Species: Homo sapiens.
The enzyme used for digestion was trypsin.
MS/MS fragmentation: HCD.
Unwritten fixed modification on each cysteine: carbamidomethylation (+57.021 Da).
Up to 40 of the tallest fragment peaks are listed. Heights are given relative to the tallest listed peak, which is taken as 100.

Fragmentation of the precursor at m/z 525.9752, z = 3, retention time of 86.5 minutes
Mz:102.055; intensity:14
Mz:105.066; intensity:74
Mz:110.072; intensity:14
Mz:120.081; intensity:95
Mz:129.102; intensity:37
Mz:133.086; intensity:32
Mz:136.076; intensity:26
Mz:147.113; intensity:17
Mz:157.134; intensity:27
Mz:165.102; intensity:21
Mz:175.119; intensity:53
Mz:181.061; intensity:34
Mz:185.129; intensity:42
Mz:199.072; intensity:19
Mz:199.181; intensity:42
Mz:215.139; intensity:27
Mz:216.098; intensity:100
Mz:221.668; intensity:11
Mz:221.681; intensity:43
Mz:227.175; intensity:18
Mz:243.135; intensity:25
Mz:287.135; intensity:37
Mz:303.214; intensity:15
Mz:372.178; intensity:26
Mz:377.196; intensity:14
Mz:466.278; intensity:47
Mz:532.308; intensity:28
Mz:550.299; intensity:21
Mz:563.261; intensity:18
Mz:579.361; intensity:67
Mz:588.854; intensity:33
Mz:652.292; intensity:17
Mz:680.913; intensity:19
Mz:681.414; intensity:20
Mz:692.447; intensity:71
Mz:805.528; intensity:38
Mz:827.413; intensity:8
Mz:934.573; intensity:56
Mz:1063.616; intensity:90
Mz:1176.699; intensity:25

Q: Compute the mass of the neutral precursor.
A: 1574.904 Da, which is the difference m/z − 1.00728 multiplied by 3.

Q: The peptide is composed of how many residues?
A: The peptide has 13 residues.

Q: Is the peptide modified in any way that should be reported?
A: No, none to report.

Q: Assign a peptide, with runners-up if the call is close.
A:
#1 SQALIEELLLYKR, probability 99%

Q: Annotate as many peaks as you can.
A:
102.055 immonium E
136.076 immonium Y
157.134 int. AL-CO
175.119 y1
185.129 int. AL
199.072 b2-NH3
199.181 int. LI-CO
215.139 int. IE-CO
216.098 b2
227.175 int. LI
243.135 int. IE
287.135 b3
303.214 y2
372.178 int. IEE
466.278 y3
532.308 y8++
579.361 y4
588.854 y9++
680.913 y11++
681.414 y11++ 13C
692.447 y5
805.528 y6
934.573 y7
1063.616 y8
1176.699 y9

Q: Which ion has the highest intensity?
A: Peak m/z 216.098 -> b2: the first 2 residues (SQ), charge 1+.

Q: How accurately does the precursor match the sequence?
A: The mass error is +0.4 ppm, as the calculated m/z is 525.9750.